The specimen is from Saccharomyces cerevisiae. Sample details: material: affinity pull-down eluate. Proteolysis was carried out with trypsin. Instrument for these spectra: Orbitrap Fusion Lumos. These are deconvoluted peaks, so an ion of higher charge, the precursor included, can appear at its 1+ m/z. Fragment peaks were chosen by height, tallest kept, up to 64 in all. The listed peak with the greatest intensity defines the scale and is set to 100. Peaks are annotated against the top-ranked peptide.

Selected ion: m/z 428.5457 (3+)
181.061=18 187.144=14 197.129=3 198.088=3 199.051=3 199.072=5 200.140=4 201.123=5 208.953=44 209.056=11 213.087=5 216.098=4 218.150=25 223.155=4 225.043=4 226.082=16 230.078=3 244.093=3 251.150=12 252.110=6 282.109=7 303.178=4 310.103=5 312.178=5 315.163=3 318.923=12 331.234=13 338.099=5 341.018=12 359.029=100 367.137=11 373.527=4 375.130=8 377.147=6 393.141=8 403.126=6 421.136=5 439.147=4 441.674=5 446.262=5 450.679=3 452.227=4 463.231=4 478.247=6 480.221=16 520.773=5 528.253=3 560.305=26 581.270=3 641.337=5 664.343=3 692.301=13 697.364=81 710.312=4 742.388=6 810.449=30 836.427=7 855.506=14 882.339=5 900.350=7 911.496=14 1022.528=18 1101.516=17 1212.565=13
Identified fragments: 200.140 -> y2-H2O, 201.123 -> y2-NH3, 216.098 -> a2, 218.150 -> y2, 226.082 -> b2-H2O, 244.093 -> b2, 331.234 -> y3, 367.137 -> internal HND, 446.262 -> y4, 480.221 -> internal LHND, 520.773 -> y9++, 560.305 -> y5, 697.364 -> y6, 810.449 -> y7, 911.496 -> y8, 1022.528 -> y9-H2O
Ranked matches:
#1 ENETLHNDIAK (confidence 0.99)
Modified residues: none
Calculated monoisotopic mass: 1282.6153 Da
Precursor error: -0.1 ppm
Protein: Golgin IMH1 (IMH1, Q06704)
Precursor neutral mass: 1282.615 Da
Stretches of unproven order: E1-N2, A10-K11